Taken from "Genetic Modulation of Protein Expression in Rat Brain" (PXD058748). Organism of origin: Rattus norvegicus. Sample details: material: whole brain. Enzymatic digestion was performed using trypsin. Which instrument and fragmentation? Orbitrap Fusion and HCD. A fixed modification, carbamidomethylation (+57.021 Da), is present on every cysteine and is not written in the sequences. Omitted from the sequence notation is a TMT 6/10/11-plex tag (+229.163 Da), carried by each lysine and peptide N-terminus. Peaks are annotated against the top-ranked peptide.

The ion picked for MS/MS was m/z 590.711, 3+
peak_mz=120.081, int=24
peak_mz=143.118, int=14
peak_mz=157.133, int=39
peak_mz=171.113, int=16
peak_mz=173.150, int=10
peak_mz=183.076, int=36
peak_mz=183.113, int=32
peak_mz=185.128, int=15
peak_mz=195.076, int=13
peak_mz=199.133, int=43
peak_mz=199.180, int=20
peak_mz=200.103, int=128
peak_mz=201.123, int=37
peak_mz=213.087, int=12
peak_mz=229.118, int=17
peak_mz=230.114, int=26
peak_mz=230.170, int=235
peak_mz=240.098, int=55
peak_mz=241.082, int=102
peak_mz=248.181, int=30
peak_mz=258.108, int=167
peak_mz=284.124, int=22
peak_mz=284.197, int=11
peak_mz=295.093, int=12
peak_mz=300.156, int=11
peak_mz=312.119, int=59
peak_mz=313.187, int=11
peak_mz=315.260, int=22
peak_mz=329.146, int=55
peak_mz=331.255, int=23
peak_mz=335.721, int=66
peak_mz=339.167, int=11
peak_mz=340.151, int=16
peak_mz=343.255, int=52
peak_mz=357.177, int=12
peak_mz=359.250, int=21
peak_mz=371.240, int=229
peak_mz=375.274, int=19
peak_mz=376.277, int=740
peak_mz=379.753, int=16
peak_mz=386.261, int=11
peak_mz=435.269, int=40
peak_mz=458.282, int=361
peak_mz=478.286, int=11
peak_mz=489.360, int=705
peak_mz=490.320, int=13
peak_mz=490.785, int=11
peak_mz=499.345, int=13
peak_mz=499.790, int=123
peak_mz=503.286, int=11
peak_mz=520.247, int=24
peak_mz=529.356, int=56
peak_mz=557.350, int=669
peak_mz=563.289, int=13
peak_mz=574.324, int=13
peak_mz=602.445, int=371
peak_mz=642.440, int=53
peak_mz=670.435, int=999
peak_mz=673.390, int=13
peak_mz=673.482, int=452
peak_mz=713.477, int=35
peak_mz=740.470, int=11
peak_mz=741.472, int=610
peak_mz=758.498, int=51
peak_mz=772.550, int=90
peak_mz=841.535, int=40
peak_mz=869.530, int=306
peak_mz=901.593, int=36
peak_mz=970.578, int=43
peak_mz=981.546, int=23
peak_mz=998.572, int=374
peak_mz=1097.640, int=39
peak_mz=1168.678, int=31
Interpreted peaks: y1 +K = 376.277, y2 +L = 489.360, y3 +L = 602.445, y4 +A = 673.482, y5 +V = 772.550, y6 +E = 901.593, b1 +L = 343.255, b2 +D = 458.282, b3 +V = 557.350, b4 +L = 670.435, b5 +A = 741.472, b6 +Q = 869.530, b7 +E = 998.572, b8 +V = 1097.640, b9 +A = 1168.678, y1-NH3 = 359.250, b7-NH3 = 981.546, a1 = 315.260, a3 = 529.356, a4 = 642.440, a5 = 713.477, a6 = 841.535, a7 = 970.578, int(VA-CO) = 143.118, int(LA-CO) = 157.133, int(VA) = 171.113, int(LA) = 185.128, int(AQ) = 200.103, int(EV-CO) = 201.123, int(EV) = 229.118, int(QE-CO) = 230.114, int(QE-H2O) = 240.098, int(QE) = 258.108, int(VLA) = 284.197, int(EVA) = 300.156, int(LAQ) = 313.187, int(AQE) = 329.146, int(QEV-H2O) = 339.167, int(QEV) = 357.177, tag ion = 230.170
Plausible peptides:
1. LDVLAQEVALLK - 99%
Matched intensity: 86%
Bond coverage: 11 of 11
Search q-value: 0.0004
Observed mass: 1769.111 Da